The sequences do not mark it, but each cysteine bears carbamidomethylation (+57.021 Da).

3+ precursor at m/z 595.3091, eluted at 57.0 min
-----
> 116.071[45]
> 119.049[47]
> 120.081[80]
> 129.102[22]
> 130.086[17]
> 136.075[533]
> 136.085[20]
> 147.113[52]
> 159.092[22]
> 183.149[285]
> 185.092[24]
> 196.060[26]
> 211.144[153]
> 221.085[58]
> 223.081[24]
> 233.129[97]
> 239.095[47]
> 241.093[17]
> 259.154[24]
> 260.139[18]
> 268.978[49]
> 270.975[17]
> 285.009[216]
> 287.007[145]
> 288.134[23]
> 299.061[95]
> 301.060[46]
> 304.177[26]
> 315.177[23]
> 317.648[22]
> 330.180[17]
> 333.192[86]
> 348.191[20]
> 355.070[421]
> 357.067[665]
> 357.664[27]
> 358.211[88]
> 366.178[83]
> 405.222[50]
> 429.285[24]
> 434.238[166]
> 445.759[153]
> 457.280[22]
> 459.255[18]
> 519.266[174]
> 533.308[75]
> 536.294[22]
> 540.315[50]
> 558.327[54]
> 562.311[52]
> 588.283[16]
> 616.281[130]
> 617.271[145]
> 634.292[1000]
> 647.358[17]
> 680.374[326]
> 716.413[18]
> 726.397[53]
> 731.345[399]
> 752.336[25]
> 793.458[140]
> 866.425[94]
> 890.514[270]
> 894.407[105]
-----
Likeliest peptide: RFTNDPYPLFVTWK - almost certain
Modified residues: none
Elemental formula: C87H122N20O21
Monoisotopic mass: 1782.9093 Da
Measured neutral mass: 1782.905 Da
Peaks accounted for: b5 = 634.292, Imm-Y = 136.075, b6 = 731.345, y5 = 680.374, int PL-CO = 183.149, y7 = 890.514, b4 = 519.266, y3 = 434.238, y7^2 = 445.759, int PL = 211.144, b5-NH3 = 617.271, y6 = 793.458, b5-H2O = 616.281, b7 = 894.407, int PLF = 358.211, y2 = 333.192, b6^2 = 366.178, Imm-F = 120.081, y4 = 533.308, int PLFVT = 558.327, y1 = 147.113, b3 = 405.222, b6-NH3^2 = 357.664, b2 = 304.177, int TW = 288.134, y1-H2O = 129.102, int PLFV = 457.280, Imm-W = 159.092, b5^2 = 317.648, int FVT = 348.191, b4^2 = 260.139, int FVT-H2O = 330.180, y1-NH3 = 130.086

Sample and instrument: Taxonomy: Homo sapiens. Acquired with HCD fragmentation.